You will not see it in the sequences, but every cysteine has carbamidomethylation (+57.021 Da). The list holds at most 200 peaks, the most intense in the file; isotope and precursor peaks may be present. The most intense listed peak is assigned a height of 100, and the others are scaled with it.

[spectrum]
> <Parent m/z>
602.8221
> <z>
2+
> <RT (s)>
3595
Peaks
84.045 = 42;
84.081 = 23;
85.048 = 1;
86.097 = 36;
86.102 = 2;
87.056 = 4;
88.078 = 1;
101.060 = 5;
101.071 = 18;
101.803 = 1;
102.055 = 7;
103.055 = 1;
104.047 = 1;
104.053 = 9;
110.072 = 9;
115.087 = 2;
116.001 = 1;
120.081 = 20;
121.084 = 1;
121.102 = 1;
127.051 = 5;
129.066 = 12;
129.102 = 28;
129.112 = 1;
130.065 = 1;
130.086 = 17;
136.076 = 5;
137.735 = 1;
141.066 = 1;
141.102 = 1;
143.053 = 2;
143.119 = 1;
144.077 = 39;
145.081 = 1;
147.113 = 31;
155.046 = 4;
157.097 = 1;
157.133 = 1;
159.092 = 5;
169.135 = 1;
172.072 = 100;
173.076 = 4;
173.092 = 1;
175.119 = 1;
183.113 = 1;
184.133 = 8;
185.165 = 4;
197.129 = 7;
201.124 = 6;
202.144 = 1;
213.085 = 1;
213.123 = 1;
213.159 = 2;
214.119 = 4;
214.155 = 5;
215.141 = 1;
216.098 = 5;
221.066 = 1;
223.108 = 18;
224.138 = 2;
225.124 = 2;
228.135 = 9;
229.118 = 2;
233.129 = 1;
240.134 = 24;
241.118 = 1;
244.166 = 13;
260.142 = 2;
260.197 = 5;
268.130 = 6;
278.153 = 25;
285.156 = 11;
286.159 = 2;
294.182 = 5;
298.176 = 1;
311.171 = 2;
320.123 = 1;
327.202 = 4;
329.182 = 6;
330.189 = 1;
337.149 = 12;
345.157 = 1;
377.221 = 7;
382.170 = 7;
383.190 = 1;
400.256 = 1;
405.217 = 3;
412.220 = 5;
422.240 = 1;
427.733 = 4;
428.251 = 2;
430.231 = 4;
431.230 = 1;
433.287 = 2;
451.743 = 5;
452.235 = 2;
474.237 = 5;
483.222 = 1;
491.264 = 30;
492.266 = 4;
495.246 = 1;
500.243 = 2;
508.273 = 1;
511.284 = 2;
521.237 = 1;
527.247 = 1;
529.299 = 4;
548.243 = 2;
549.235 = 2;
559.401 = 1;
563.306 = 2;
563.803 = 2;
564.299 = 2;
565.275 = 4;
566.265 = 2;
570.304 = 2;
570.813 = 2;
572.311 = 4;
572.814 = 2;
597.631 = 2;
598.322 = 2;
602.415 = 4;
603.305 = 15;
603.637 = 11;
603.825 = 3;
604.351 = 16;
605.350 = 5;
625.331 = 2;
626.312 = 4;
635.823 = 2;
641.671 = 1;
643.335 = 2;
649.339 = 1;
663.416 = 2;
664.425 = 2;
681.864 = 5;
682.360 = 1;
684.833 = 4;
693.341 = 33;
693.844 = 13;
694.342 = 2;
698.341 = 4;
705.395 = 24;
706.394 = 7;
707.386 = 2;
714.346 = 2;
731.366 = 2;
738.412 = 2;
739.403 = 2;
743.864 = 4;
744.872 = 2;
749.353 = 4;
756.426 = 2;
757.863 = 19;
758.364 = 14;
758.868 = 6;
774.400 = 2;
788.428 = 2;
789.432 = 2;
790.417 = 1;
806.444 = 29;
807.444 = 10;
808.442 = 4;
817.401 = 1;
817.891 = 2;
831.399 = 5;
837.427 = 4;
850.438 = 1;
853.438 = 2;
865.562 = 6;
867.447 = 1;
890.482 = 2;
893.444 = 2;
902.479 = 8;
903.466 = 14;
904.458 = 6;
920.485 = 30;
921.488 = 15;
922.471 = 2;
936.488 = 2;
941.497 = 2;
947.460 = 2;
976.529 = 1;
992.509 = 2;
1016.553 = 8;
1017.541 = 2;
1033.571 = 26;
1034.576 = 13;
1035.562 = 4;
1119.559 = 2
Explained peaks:
147.11,y1
278.15,y2
377.22,y3
491.26,y4
705.40,y6
806.44,y7
920.49,y8
1033.57,y9
172.07,b1
285.16,b2
500.24,b4
129.10,y1-H2O
130.09,y1-NH3
260.14,y2-H2O
474.24,y4-NH3
788.43,y7-H2O
902.48,y8-H2O
903.47,y8-NH3
451.74,y8-H2O 2+
452.24,y8-NH3 2+
1016.55,y9-NH3
268.13,b2-NH3
382.17,b3-NH3
483.22,b4-NH3
144.08,a1
197.13,internal TI-H2O
214.12,internal NV
215.14,internal TI
216.10,internal NT
228.14,internal LN
311.17,internal LNT-H2O
327.20,internal INV
329.18,internal LNT
345.16,internal NVM
428.25,internal TINV
430.23,internal LNTT
84.05,imm(Q-NH3)
84.08,imm(K-NH3)
86.10,imm(L/I)
87.06,imm(N)
101.07,imm(Q)
104.05,imm(M)
85.05,imm(Q-NH3) 13C
145.08,a1 13C
173.08,b1 13C
286.16,b2 13C
330.19,internal LNT 13C
431.23,internal LNTT 13C
492.27,y4 13C
706.39,y6 13C
807.44,y7 13C
808.44,y7 13C2
921.49,y8 13C
1034.58,y9 13C
ID: (carb)-QLNTTINVMK
Est. probability: 99%
PTMs: carbamylation on the N-terminus | Formula: C50H89N15O17S | Precursor mass error: +1.2 ppm | Intensity explained: 57% | Backbone bonds with an ion: 8 of 9 | Protein match: Myb/SANT-like DNA-binding domain-containing protein 4 (MSANTD4, Q8NCY6) | Location: 35-44 | Taxon: Homo sapiens | Neutral mass: 1203.630 Da | Order not shown by the fragments: T5-I6

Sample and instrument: Taxonomy: Homo sapiens. Experimental condition: strain: U2OS; treatment: untreated; time: 0 h; extract: His10-SUMO-2 conjugate purification (denaturing). The digest was prepared with trypsin. The fragmentation method was HCD.